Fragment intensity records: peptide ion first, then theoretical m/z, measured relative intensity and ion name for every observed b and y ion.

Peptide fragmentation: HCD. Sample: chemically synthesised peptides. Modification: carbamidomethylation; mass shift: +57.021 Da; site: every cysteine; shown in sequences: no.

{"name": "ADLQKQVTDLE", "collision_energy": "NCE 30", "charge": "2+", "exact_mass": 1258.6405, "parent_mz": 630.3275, "ms2": [[148.060, 9130, "y1"], [187.071, 2174, "b2"], [261.145, 6523, "y2"], [300.155, 3479, "b3"], [376.171, 1087, "y3"], [428.214, 2934, "b4"], [477.219, 1522, "y4"], [500.259, 3586, "b9++"], [556.309, 1196, "b5"], [684.367, 4238, "b6"], [783.436, 4782, "b7"], [832.441, 3696, "y7"], [884.484, 2610, "b8"], [960.500, 1413, "y8"], [999.511, 9999, "b9"], [1112.595, 1848, "b10"]]}

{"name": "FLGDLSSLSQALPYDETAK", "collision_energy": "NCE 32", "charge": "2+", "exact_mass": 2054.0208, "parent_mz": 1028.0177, "ms2": [[147.113, 400, "y1"], [218.150, 300, "y2"], [261.160, 1300, "b2"], [318.181, 300, "b3"], [319.198, 900, "y3"], [433.208, 1800, "b4"], [448.240, 1000, "y4"], [546.292, 400, "b5"], [563.267, 900, "y5"], [633.324, 300, "b6"], [720.356, 400, "b7"], [726.330, 300, "y6"], [823.383, 9999, "y7"], [833.440, 200, "b8"], [936.467, 1999, "y8"], [954.483, 100, "y18++"], [1007.504, 1600, "y9"], [1135.563, 500, "y10"], [1222.595, 2099, "y11"], [1232.652, 100, "b12"], [1335.679, 600, "y12"], [1422.711, 800, "y13"], [1509.743, 1200, "y14"], [1622.827, 200, "y15"]]}

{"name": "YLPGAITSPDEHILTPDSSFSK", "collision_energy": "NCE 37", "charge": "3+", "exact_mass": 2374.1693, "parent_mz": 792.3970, "ms2": [[147.113, 1999, "y1"], [234.145, 5000, "y2"], [277.155, 1600, "b2"], [381.213, 2700, "y3"], [384.182, 200, "y7++"], [468.245, 1600, "y4"], [502.266, 200, "b5"], [555.277, 4699, "y5"], [616.320, 1000, "y11++"], [670.304, 800, "y6"], [680.841, 400, "y12++"], [738.354, 200, "y13++"], [767.357, 9999, "y7"], [786.881, 1899, "y14++"], [830.397, 800, "y15++"], [868.405, 6098, "y8"], [880.921, 900, "y16++"], [937.463, 500, "y17++"], [972.981, 200, "y18++"], [981.489, 5297, "y9"], [1001.492, 300, "y19++"], [1050.018, 200, "y20++"], [1094.573, 1999, "y10"], [1231.632, 1100, "y11"], [1360.674, 300, "y12"], [1475.701, 200, "y13"], [1572.754, 700, "y14"], [1659.786, 200, "y15"], [1760.834, 100, "y16"]]}

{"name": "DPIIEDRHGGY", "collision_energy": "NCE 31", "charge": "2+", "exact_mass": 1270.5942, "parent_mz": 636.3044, "ms2": [[182.081, 500, "y1"], [213.087, 3701, "b2"], [296.124, 200, "y3"], [326.171, 5200, "b3"], [433.183, 600, "y4"], [439.255, 900, "b4"], [473.723, 1400, "y8++"], [488.746, 500, "b8++"], [517.257, 500, "b9++"], [530.265, 1100, "y9++"], [545.767, 700, "b10++"], [568.298, 400, "b5"], [578.791, 6000, "y10++"], [589.284, 1700, "y5"], [683.325, 200, "b6"], [704.311, 2400, "y6"], [833.354, 7900, "y7"], [839.426, 400, "b7"], [946.438, 9999, "y8"], [976.485, 300, "b8"], [1059.522, 2400, "y9"]]}

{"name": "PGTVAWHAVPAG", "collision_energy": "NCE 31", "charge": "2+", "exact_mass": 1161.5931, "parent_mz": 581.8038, "ms2": [[147.076, 200, "y2"], [155.081, 700, "b2"], [244.129, 9999, "y3"], [256.129, 800, "b3"], [343.198, 500, "y4"], [355.198, 300, "b4"], [375.190, 1500, "b7++"], [410.709, 2500, "b8++"], [460.243, 1100, "b9++"], [508.769, 200, "b10++"], [544.288, 200, "b11++"], [551.294, 300, "y6"], [612.314, 400, "b6"], [737.373, 100, "y7"], [749.373, 800, "b7"], [808.410, 200, "y8"], [820.410, 2199, "b8"], [907.478, 100, "y9"], [919.478, 3200, "b9"], [1008.526, 100, "y10"], [1065.548, 300, "y11"]]}

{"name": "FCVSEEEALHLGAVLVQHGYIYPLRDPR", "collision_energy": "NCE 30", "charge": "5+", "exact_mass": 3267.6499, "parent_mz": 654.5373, "ms2": [[175.119, 400, "y1"], [272.172, 9999, "y2"], [308.106, 1999, "b2"], [407.175, 300, "b3"], [625.338, 200, "y10++"], [693.867, 200, "y11++"], [757.897, 200, "y12++"], [807.431, 200, "y13++"], [954.835, 200, "y25+++"], [977.536, 200, "y17++"], [1034.078, 100, "y18++"]]}